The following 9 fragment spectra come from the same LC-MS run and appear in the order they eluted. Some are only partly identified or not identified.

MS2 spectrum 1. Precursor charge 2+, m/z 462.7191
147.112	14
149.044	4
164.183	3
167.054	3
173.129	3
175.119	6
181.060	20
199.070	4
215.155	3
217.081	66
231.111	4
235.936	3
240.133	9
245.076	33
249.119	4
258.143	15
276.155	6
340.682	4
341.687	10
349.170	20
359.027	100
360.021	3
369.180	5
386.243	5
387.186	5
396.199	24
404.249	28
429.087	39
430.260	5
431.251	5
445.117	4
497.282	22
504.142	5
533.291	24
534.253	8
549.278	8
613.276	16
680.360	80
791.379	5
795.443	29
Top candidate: DEFEKEK, probability 0.85
PTMs: none
Explained intensity: 48%
Observed mass: 923.424 Da
Peak identities: 147.112 is y_1; 217.081 is a_2; 245.076 is b_2; 258.143 is y_2-H2O; 276.155 is y_2; 340.682 is y_5++; 386.243 is y_3-H2O; 387.186 is int(EKE); 396.199 is y_6-H2O++; 404.249 is y_3; 533.291 is y_4; 534.253 is int(EFEK); 680.360 is y_5

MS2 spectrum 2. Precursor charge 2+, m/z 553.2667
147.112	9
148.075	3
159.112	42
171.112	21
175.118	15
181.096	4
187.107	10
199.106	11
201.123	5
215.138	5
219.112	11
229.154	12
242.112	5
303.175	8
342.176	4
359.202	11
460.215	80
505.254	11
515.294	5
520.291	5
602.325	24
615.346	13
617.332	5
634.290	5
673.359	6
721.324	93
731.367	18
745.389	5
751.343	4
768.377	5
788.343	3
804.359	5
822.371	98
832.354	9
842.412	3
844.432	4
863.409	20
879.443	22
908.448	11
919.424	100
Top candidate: not identified
Observed mass: 1104.519 Da

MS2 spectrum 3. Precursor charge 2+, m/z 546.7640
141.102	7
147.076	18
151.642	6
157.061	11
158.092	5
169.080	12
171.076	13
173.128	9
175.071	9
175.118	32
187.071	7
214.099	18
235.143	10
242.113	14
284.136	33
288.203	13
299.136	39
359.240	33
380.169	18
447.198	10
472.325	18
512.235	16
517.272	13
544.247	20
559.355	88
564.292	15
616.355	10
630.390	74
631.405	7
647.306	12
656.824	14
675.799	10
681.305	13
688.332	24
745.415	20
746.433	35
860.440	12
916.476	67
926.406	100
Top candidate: unknown
Observed mass: 1091.513 Da

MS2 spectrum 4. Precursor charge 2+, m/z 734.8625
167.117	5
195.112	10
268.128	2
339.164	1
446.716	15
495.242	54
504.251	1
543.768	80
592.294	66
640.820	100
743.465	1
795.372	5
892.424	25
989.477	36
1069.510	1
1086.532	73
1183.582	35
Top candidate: unidentified
Observed mass: 1467.710 Da

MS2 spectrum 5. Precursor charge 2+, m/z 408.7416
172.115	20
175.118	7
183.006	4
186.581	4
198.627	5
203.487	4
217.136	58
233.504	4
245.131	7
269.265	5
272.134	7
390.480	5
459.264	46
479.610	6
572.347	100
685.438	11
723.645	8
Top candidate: MIIVANR, probability 0.75
Observed mass: 815.469 Da
Peak identities: 175.118 is y_1; 217.136 is a_2; 245.131 is b_2; 272.134 is y_2-NH3; 459.264 is y_4; 572.347 is y_5

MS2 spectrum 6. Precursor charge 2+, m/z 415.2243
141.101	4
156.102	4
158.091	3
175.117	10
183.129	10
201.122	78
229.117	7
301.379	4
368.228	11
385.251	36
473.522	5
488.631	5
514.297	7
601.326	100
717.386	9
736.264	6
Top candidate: DLSEPLR, probability 0.80
Observed mass: 828.434 Da
Peak identities: 158.091 is y_1-NH3; 175.117 is y_1; 201.122 is a_2; 229.117 is b_2; 368.228 is y_3-NH3; 385.251 is y_3; 514.297 is y_4; 601.326 is y_5

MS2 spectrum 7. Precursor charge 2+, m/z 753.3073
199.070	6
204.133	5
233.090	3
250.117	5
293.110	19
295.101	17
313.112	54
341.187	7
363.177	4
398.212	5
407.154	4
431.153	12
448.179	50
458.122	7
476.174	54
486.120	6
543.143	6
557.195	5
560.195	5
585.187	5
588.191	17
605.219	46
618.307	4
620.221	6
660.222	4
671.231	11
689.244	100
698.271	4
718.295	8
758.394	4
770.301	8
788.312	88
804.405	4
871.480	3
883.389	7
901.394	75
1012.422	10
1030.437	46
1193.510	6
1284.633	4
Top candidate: not identified
Observed mass: 1504.600 Da

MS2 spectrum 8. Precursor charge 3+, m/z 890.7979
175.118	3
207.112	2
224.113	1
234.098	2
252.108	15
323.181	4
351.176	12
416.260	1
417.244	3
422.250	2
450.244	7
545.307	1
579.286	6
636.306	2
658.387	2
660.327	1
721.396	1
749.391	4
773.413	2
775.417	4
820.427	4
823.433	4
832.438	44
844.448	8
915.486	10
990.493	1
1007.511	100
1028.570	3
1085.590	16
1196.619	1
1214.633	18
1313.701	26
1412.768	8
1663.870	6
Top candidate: not identified
Observed mass: 2669.372 Da

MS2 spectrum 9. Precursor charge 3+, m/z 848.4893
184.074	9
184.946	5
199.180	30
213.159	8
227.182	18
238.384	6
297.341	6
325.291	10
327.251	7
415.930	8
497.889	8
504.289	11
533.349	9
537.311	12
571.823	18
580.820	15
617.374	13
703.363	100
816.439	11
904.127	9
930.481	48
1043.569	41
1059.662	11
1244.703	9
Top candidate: unassigned
Observed mass: 2542.446 Da

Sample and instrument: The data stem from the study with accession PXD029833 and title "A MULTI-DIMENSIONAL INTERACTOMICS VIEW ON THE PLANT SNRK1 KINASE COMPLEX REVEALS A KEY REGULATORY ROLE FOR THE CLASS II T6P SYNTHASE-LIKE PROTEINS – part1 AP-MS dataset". Source species: Arabidopsis thaliana. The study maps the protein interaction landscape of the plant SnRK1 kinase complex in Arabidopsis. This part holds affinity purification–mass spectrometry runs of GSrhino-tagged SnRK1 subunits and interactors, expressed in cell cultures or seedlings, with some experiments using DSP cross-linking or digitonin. GSrhino tag affinity purification on IgG magnetic beads from total protein extracts (some with DSP cross-linking or digitonin, or TAP), on-bead or in-solution Trypsin/Lys-C digestion, label-free LC-MS/MS on LTQ Orbitrap Velos or Q Exactive. Digestion was done with trypsin.